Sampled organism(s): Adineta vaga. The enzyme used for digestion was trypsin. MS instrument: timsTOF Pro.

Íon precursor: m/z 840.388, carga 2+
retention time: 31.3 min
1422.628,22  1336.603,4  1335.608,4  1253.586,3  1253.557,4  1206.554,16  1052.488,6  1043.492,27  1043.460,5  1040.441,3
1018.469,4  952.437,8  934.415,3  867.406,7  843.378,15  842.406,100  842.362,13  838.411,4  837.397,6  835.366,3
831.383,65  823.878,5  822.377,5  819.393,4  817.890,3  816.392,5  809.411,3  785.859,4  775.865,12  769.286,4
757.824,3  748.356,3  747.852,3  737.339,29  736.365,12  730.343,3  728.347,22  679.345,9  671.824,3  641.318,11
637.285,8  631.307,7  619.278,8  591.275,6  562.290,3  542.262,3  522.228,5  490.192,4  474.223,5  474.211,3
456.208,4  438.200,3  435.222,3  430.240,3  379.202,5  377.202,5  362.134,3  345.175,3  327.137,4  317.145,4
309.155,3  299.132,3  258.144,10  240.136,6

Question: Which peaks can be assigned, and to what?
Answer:
ion	m/z
y3 +ETK	377.202
y5 +YT	641.318
y6 +S	728.347
y7 +D	843.378
y9 +SL	1043.492
y10 +Y	1206.554
y11 +E	1335.608
y12 +S	1422.628
y13^2 +K	775.865
b2 +EK	258.144
b3 +S	345.175
b4 +E	474.223
b5 +Y	637.285
b7 +SL	837.397
b8 +D	952.437
b2-H2O	240.136
b4-H2O	456.208
b5-H2O	619.278
b7-H2O	819.393
b8-H2O	934.415
parent-H2O^2	831.383
y11 M+1	1336.603

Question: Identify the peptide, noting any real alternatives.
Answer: EKSEYSLDSYTETK
Conf.: 0.99

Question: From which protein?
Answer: Aldehyde dehydrogenase domain-containing protein (EDS130_LOCUS4339, A0A813S3K4, Adineta ricciae), residues 496 to 509 (not unique: other genes encoding it, 2).